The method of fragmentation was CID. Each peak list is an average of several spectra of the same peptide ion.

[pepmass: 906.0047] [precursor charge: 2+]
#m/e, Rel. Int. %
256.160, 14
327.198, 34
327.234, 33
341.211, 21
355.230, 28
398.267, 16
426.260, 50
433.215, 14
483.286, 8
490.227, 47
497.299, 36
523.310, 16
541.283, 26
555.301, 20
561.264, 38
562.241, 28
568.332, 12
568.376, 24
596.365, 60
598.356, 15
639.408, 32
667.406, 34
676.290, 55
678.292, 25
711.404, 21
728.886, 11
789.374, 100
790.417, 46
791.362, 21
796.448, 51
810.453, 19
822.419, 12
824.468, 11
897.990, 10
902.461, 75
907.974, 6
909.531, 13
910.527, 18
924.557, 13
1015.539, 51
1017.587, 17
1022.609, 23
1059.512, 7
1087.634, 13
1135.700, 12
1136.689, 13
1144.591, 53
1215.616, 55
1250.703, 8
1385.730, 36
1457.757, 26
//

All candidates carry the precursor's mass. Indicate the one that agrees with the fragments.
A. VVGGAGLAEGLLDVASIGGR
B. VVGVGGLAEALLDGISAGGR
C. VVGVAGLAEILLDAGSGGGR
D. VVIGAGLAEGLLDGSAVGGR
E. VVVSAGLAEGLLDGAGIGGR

Answer: C
How many b and y ions match? 1 for A, 3 for B, 22 for C, 2 for D and 0 for E.

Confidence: firm
Marked peaks: 433.215 -> y5, 490.227 -> y6, 561.264 -> y7, 676.290 -> y8, 789.374 -> y9, 902.461 -> y10, 1015.539 -> y11, 1144.591 -> y12, 1215.616 -> y13, 1385.730 -> y15, 728.886 -> y16^2, 256.160 -> b3, 355.230 -> b4, 426.260 -> b5, 483.286 -> b6, 596.365 -> b7, 667.406 -> b8, 796.448 -> b9, 909.531 -> b10, 1022.609 -> b11, 1135.700 -> b12, 1250.703 -> b13, 327.234 -> a4, 398.267 -> a5, 568.376 -> a7, 639.408 -> a8, 327.198 -> int VGVA, 341.211 -> int VAGL, 1136.689 -> b12 isotope